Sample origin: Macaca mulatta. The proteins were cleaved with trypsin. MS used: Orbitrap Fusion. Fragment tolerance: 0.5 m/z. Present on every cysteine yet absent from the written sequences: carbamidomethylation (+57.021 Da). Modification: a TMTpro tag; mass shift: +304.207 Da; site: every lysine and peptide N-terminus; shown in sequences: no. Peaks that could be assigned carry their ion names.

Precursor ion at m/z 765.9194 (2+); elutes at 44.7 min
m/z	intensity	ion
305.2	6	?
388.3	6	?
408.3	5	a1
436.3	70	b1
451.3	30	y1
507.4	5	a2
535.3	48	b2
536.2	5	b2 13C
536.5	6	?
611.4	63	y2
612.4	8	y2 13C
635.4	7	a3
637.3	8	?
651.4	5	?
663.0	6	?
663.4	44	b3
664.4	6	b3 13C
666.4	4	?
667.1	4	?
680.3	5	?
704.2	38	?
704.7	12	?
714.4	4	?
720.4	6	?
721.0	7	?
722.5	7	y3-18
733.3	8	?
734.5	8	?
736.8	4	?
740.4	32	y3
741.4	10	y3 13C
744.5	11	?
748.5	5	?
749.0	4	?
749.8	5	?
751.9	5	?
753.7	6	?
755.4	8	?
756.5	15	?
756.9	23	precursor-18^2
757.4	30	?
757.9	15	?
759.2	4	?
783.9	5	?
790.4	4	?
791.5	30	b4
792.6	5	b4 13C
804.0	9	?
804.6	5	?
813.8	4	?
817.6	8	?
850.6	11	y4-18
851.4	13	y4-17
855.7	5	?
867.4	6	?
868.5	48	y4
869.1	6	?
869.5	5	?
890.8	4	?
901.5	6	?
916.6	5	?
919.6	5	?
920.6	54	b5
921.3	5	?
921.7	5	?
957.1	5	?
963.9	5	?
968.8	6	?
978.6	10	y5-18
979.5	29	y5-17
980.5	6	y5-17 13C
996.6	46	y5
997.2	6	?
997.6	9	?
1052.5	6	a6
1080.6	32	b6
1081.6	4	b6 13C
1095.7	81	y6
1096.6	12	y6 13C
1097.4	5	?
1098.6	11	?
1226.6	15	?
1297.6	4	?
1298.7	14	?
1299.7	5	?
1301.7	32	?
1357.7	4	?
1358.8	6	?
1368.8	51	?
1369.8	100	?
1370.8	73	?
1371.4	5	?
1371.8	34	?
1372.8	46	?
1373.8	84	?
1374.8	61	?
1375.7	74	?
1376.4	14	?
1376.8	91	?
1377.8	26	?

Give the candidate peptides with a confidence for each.
MVQQECK
P(correct): 99%